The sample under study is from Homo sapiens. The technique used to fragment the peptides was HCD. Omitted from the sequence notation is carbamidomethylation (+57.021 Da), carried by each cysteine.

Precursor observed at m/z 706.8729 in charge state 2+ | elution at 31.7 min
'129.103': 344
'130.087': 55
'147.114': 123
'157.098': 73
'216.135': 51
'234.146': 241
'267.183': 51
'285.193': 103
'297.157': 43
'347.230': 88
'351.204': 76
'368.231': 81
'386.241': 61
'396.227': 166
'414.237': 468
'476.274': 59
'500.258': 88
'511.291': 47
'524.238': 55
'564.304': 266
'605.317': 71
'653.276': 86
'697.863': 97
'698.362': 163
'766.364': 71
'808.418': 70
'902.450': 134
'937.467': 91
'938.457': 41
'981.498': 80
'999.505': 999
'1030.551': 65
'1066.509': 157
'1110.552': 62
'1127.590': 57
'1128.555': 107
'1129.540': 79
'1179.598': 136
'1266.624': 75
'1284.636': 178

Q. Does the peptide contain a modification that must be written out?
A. No modification to report.

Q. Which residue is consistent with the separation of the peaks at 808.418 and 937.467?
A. Measured gap 129.049 versus residue mass 129.043: a match to glutamate (E).

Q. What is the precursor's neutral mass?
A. It is 1411.731 Da, since (m/z − 1.00728) × 2 gives that value.

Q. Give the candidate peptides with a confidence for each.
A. KGVEPPAEEELSK 0.99

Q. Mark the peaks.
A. y1 (147.114), y2 (234.146), y3 (347.230), y4 (476.274), y5 (605.317), y8 (902.450), y9 (999.505), y9^2 (500.258), y10 (1128.555), y12 (1284.636), b3 (285.193), b4 (414.237), b5 (511.291), b8 (808.418), b9 (937.467), b10 (1066.509), b11 (1179.598), b12 (1266.624), y1-18 (129.103), y1-17 (130.087), y2-18 (216.135), y9-18 (981.498), b3-18 (267.183), b4-18 (396.227), a4 (386.241), prec-18^2 (697.863), prec-17^2 (698.362), int. GV (157.098), int. PPAEE (524.238), int. PPAEEE (653.276)

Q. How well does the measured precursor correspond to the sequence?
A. m/z (calc) = 706.8670; error = +8.3 ppm.